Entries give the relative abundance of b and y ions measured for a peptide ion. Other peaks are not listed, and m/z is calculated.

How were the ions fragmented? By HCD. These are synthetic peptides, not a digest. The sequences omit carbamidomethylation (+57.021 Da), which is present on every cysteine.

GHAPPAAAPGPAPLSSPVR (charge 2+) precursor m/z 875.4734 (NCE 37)
175.119 600 <y1>
195.088 4900 <b2>
266.125 2400 <b3>
371.240 500 <y3>
458.272 200 <y4>
531.267 100 <b6>
539.306 900 <y11^2>
545.304 200 <y5>
574.825 200 <y12^2>
602.305 400 <b7>
673.342 300 <b8>
694.388 200 <y15^2>
742.915 3201 <y16^2>
755.441 1200 <y7>
826.478 200 <y8>
923.531 1100 <y9>
980.552 1000 <y10>
1077.605 10000 <y11>
1148.642 2300 <y12>
1219.679 1200 <y13>
1290.716 1100 <y14>
1387.769 2800 <y15>
1484.822 2700 <y16>
1555.859 400 <y17>

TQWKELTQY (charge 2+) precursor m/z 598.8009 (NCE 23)
182.081 2300 <y1>
230.114 10000 <b2>
310.140 1700 <y2>
393.711 200 <b6^2>
411.187 1200 <y3>
416.193 900 <b3>
444.235 600 <b7^2>
508.264 2700 <b8^2>
524.271 100 <y4>
544.288 200 <b4>
548.277 400 <y8^2>
653.314 200 <y5>
673.330 500 <b5>
781.409 1400 <y6>
786.414 3201 <b6>
887.462 2300 <b7>
967.488 8101 <y7>
1015.521 1500 <b8>

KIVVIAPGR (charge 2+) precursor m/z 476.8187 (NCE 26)
175.119 100 <y1>
242.186 1200 <b2>
329.193 700 <y3>
341.255 1000 <b3>
400.230 2000 <y4>
440.323 800 <b4>
513.314 3701 <y5>
553.407 600 <b5>
612.383 4500 <y6>
624.444 300 <b6>
711.451 10000 <y7>
824.535 3101 <y8>

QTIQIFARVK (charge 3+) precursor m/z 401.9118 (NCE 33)
147.113 1000 <y1>
230.114 500 <b2>
237.163 300 <y4^2>
246.181 400 <y2>
310.698 2600 <y5^2>
343.198 900 <b3>
367.240 700 <y6^2>
402.282 1200 <y3>
431.269 500 <y7^2>
471.256 600 <b4>
473.319 7402 <y4>
487.811 200 <y8^2>
538.335 300 <y9^2>
620.388 10000 <y5>
733.472 2700 <y6>
861.531 800 <y7>

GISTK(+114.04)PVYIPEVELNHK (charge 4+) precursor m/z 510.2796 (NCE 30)
147.113 400 <y1>
171.113 1700 <b2>
258.145 300 <b3>
284.172 400 <y2>
301.169 100 <b5^2>
322.507 200 <y8^3>
359.193 100 <b4>
370.208 300 <y6^2>
398.215 500 <y3>
479.929 500 <y12^3>
483.256 10000 <y8^2>
511.299 1200 <y4>
539.798 700 <y9^2>
560.642 100 <y13^3>
594.325 200 <y14^3>
601.330 600 <b5>
623.335 300 <y15^3>
640.341 1200 <y5>
698.383 100 <b6>
719.390 900 <y12^2>
739.410 1801 <y6>
797.452 400 <b7>
840.459 200 <y13^2>
868.452 900 <y7>
960.515 600 <b8>
965.505 6299 <y8>
1073.599 100 <b9>
1078.589 300 <y9>
1241.652 400 <y10>

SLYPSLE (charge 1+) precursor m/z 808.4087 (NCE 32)
148.060 700 <y1>
201.123 1899 <b2>
261.145 2800 <y2>
348.177 800 <y3>
364.187 500 <b3>
445.229 10000 <y4>
461.239 300 <b4>
608.293 1500 <y5>